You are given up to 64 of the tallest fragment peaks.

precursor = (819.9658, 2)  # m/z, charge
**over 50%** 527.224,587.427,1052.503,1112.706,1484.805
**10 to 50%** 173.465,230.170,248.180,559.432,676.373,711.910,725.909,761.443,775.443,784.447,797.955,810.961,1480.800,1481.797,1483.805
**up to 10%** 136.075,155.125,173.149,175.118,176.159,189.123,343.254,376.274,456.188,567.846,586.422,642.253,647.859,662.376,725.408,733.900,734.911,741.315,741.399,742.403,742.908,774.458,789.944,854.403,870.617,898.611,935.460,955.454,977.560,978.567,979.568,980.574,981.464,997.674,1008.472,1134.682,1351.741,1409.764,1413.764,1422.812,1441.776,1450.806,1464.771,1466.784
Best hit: [+229.1629]-K[+229.1629]PTIVDC[+57.0215]GVVA with a sodium ion in place of a proton (+21.982 Da) (unlocalised), probability 0.90
Protein: Peptidyl-prolyl cis-trans isomerase (CTHT_0055370, G0SBZ8)
Residues: 220-230
Protein's organism: Chaetomium thermophilum
Assigned peaks:
189.123  y2
230.170  cleaved tag
559.432  a1
567.846  b6^2
587.427  b1
642.253  y6
647.859  b7^2
676.373  b8^2
725.909  b9^2
741.315  y7
775.443  b10^2
810.961  precursor-18^2
854.403  y8
870.617  a4
898.611  b4
955.454  y9
997.674  b5
1052.503  y10
1134.682  b6
1351.741  b8
1422.812  a9
1450.806  b9

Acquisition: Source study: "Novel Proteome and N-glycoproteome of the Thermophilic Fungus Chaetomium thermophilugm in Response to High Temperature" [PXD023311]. Sample organism: Thermochaetoides thermophila. Sample conditions: strain: CGMCC 3.17990; material: mycelium; medium: CCM medium; time: 3 days growth; temperature: 30, 50 and 55 °C mixed in one TMT set; fraction: 10. Enzyme used for proteolysis: trypsin. Spectra from Q Exactive Plus, fragmentation method HCD.